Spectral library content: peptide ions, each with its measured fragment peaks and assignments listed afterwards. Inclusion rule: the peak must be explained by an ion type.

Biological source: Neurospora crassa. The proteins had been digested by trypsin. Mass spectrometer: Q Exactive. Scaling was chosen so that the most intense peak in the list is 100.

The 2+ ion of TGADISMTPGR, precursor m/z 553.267
peak(101.072, 2) "GA-CO internal"
peak(104.053, 6) "imm M"
peak(112.088, 3) "imm R-NH3"
peak(129.066, 6) "GA internal"
peak(131.082, 12) "a2"
peak(141.066, 5) "b2-H2O"
peak(155.082, 3) "PG internal"
peak(158.093, 9) "y1-NH3"
peak(159.077, 62) "b2"
peak(171.114, 3) "TP-CO internal"
peak(173.129, 2) "IS-CO internal"
peak(175.119, 41) "y1"
peak(181.098, 7) "TP-H2O internal"
peak(183.113, 14) "IS-H2O internal"
peak(187.072, 3) "AD internal"
peak(199.108, 13) "TP internal"
peak(201.124, 41) "IS internal"
peak(212.103, 6) "b3-H2O"
peak(219.079, 2) "SM internal"
peak(229.119, 8) "DI internal"
peak(230.114, 24) "b3"
peak(233.096, 3) "MT internal"
peak(244.093, 11) "GAD internal"
peak(312.167, 28) "y3-NH3"
peak(327.130, 7) "b4-H2O"
peak(329.194, 25) "y3"
peak(345.141, 48) "b4"
peak(413.211, 3) "y4-NH3"
peak(430.240, 24) "y4"
peak(458.221, 2) "b5"
peak(543.273, 3) "y5-H2O"
peak(561.283, 20) "y5"
peak(630.306, 6) "y6-H2O"
peak(648.315, 100) "y6"
peak(761.399, 33) "y7"
peak(876.426, 23) "y8"
peak(947.455, 9) "y9"
peak(1004.492, 2) "y10"
Estimated probability: 0.99

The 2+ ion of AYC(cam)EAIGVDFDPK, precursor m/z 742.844
peak(120.081, 100) "imm F"
peak(129.103, 69) "y1-H2O"
peak(130.087, 24) "y1-NH3"
peak(133.043, 23) "imm C(cam)"
peak(136.076, 51) "imm Y"
peak(147.113, 50) "y1"
peak(207.113, 27) "a2"
peak(226.155, 11) "y2-H2O"
peak(235.108, 18) "b2"
peak(244.166, 63) "y2"
peak(506.259, 7) "y4"
peak(621.289, 6) "y5"
peak(777.378, 13) "y7"
Estimated probability: 0.98